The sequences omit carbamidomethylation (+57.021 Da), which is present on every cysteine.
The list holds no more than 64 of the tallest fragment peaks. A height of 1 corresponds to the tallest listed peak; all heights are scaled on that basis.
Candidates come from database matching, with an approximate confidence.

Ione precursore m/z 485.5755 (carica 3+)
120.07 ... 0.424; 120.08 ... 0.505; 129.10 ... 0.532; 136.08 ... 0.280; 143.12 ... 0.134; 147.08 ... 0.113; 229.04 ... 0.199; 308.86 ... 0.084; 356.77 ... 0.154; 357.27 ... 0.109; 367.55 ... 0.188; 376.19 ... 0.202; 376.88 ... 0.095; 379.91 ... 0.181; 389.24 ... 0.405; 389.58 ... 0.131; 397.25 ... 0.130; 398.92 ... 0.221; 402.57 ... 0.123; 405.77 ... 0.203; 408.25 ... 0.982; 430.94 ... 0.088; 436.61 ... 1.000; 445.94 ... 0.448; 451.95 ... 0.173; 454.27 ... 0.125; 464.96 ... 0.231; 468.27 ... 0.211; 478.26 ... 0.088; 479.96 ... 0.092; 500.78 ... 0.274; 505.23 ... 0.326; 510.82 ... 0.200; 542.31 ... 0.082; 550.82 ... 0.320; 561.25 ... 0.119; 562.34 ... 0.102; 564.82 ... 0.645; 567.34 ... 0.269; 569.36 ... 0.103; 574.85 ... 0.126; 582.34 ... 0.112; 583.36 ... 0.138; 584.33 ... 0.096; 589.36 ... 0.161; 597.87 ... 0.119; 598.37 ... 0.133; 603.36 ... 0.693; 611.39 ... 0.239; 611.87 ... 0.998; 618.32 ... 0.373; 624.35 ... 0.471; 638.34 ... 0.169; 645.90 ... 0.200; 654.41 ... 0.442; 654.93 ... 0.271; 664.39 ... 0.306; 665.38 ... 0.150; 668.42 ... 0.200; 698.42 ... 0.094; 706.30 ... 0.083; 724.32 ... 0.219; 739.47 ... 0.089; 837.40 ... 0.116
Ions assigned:
m/z 376.19: y3 +SNR
m/z 505.23: y4 +E
m/z 618.32: y5 +L
m/z 561.25: b5
m/z 724.32: b6 +Y
m/z 837.40: b7 +I
m/z 706.30: b6-H2O
m/z 136.08: immonium Y
Peptide call: KEESSYILESNR
Reliability: 90%
Competing matches: none
PTMs: none | Molecular formula: C61H99N17O24 | Intensity explained: 11% | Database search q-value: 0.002 | From protein: Protein RUFY3 (RUFY3, Q7L099) | Species: Homo sapiens | Observed mass: 1453.705 Da | Residues the ladder does not order: K1-S5, S10-R12

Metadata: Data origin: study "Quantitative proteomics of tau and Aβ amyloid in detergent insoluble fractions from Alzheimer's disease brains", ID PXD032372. Derived from Homo sapiens. Experimental condition: material: frontal cortex; clinical group: Alzheimer's disease. The enzyme used for digestion was Lys-N. Acquisition details: instrument Orbitrap Eclipse, fragmentation HCD.